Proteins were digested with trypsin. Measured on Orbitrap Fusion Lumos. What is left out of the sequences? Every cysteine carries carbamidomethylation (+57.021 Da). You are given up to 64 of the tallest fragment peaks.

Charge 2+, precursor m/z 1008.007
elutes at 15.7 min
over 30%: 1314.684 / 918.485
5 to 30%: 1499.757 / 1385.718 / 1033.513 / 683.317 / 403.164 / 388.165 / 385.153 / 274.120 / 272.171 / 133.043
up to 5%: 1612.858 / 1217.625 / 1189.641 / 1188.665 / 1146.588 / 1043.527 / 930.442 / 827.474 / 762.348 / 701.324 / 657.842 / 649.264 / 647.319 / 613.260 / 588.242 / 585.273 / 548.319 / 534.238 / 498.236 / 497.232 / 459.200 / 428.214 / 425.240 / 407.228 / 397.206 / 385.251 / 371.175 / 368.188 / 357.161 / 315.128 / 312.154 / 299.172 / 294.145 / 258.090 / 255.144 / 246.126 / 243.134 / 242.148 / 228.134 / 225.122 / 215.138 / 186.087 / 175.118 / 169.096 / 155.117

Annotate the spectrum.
{"175.118": "y1 +R", "272.171": "y2 +P", "385.251": "y3 +I", "548.319": "y4 +Y", "918.485": "y7 +PCL", "1033.513": "y8 +D", "1146.588": "y9 +I", "1217.625": "y10 +A", "1314.684": "y11 +P", "657.842": "y11++", "1385.718": "y12 +A", "1499.757": "y13 +N", "1612.858": "y14 +I", "243.134": "b2 +EL", "403.164": "b3 +C", "701.324": "b6 +INA", "255.144": "y2-NH3", "225.122": "b2-H2O", "385.153": "b3-H2O", "498.236": "b4-H2O", "613.260": "b5-NH3", "683.317": "b6-H2O", "215.138": "a2", "169.096": "AP internal", "186.087": "NA internal", "228.134": "IN internal", "246.126": "LC-CO internal", "258.090": "PC internal", "274.120": "LC internal", "299.172": "INA internal", "371.175": "PCL internal", "388.165": "CIN internal", "397.206": "PAID internal", "459.200": "CINA internal", "534.238": "PCLY internal", "647.319": "PCLYI internal", "133.043": "immonium C(cam)"}

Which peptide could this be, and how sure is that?
ELCINAPAIDPCLYIPR (99%)

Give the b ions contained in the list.
b2, b3 and b6.

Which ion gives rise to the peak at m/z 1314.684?
Ion y11 is the peak at m/z 1314.684: the last 11 residues (PAIDPCLYIPR), charge 1+.

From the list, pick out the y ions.
y1, y2, y3, y4, y7, y8, y9, y10, y11, y12, y13 and y14.